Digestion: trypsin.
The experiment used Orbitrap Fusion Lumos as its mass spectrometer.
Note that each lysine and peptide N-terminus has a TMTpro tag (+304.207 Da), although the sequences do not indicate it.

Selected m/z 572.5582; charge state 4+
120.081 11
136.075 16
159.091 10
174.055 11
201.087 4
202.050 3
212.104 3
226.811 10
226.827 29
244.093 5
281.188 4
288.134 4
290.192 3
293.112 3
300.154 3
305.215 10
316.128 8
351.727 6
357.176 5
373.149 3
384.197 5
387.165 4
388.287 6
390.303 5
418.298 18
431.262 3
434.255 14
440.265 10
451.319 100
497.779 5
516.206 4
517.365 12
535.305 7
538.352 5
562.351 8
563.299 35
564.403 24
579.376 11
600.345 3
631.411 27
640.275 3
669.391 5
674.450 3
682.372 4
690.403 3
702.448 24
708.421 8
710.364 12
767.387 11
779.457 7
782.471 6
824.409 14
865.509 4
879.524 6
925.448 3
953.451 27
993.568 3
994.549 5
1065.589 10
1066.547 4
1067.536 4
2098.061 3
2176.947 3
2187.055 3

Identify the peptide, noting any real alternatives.
EEFGGELIDGGPW[+31.9898]LK, probability 0.90

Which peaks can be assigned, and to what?
Imm-F at 120.081, Imm-W at 159.091, GGP internal at 212.104, GGE internal at 244.093, PW[+31.9898]-CO internal at 288.134, GEL internal at 300.154, tag ion at 305.215, PW[+31.9898] internal at 316.128, GGEL internal at 357.176, GPW[+31.9898] internal at 373.149, b1 at 434.255, y4++ at 440.265, y1 at 451.319, a2 at 535.305, b2 at 563.299, y2 at 564.403, a3 at 682.372, b3 at 710.364, b4 at 767.387, y3 at 782.471, b5 at 824.409, y4 at 879.524, b6 at 953.451, y6 at 993.568

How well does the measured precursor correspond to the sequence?
Theory gives m/z 572.5580; the error is then +0.3 ppm.

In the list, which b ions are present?
b1, b2, b3, b4, b5 and b6.